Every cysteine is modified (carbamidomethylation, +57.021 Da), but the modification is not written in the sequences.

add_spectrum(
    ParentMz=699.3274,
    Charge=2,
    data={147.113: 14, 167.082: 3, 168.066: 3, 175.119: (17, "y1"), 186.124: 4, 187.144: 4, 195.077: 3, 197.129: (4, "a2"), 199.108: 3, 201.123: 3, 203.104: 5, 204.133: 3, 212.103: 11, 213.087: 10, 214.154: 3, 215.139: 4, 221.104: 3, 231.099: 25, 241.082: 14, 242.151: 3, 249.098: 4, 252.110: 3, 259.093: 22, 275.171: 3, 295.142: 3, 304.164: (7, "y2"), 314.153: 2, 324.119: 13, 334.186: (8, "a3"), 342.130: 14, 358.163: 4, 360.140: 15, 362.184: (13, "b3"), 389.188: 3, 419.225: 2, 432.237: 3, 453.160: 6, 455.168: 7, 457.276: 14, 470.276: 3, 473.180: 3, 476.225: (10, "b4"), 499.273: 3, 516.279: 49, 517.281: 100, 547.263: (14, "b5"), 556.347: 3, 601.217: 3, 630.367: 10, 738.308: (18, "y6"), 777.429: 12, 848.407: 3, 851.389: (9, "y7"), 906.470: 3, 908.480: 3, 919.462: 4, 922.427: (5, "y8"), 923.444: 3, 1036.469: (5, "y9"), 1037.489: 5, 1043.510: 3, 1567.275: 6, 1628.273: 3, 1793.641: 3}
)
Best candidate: [-17.0265]-QIHNALSMSEER
Confidence in the match: 99%
Lower-ranked matches: none
Modified residues: cyclisation to pyroglutamate on the N-terminus; Error: -0.2 ppm; Bond coverage: 6 of 11; Protein match: Trehalose-6-phosphate phosphatase (SMACR_07606, A0A8S9A197); Precursor neutral mass: 1396.640 Da

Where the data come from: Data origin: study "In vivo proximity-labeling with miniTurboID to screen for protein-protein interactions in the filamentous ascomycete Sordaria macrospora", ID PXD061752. Organism(s): Sordaria macrospora. Recorded for this sample: material: mycelium, biotin affinity-enriched proteins; medium: Biomalt maize medium. Proteolysis: trypsin. The mass spectrometer used for acquisition was Q Exactive HF. Charge deconvolution was applied to those fragments whose charge was readable.